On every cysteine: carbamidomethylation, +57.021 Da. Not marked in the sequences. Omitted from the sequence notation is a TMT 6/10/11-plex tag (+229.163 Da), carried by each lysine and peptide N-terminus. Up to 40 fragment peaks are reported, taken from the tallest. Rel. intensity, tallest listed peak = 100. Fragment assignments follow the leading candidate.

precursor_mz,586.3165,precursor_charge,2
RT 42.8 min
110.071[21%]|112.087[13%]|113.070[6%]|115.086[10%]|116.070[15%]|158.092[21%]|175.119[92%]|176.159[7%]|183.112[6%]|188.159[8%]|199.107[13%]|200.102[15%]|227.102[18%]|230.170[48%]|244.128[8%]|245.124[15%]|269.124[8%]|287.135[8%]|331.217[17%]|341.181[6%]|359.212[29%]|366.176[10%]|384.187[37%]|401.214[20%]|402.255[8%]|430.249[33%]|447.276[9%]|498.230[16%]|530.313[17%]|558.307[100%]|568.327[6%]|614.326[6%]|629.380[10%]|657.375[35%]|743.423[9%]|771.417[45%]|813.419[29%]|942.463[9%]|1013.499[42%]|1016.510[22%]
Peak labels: 175.119 = y_1 +R, 401.214 = y_3 +PE, 614.326 = y_5 +VN, 813.419 = y_7 +AQ, 359.212 = b_1 +E, 430.249 = b_2 +A, 558.307 = b_3 +Q, 657.375 = b_4 +V, 771.417 = b_5 +N, 158.092 = y_1-NH3, 287.135 = y_2-NH3, 384.187 = y_3-NH3, 498.230 = y_4-NH3, 331.217 = a_1, 402.255 = a_2, 530.313 = a_3, 629.380 = a_4, 743.423 = a_5, 199.107 = internal PE-CO, 200.102 = internal AQ, 227.102 = internal PE, 112.087 = imm. R-NH3, 230.170 = tag ion
Interpretation: EAQVNPER
Confidence: almost certain
PTMs: only the fixed ones | Molecular formula: C46[13C]4H83N14[15N]O17 | Calculated mass: 1170.6196 Da | Explained intensity: 75% | Bonds covered: 6 of 7 | Source protein: T-complex protein 1 subunit alpha (TCP1, P17987) | Protein positions: 473-480 | Protein's organism: Homo sapiens | Peptide ends: one end was not made by the enzyme

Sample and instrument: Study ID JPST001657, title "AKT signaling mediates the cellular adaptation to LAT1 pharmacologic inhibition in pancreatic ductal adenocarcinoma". Sample origin: Homo sapiens. The sample: strain: MIA PaCa-2; material: cells. Enzyme used for proteolysis: trypsin. What were the spectra measured on? Q Exactive.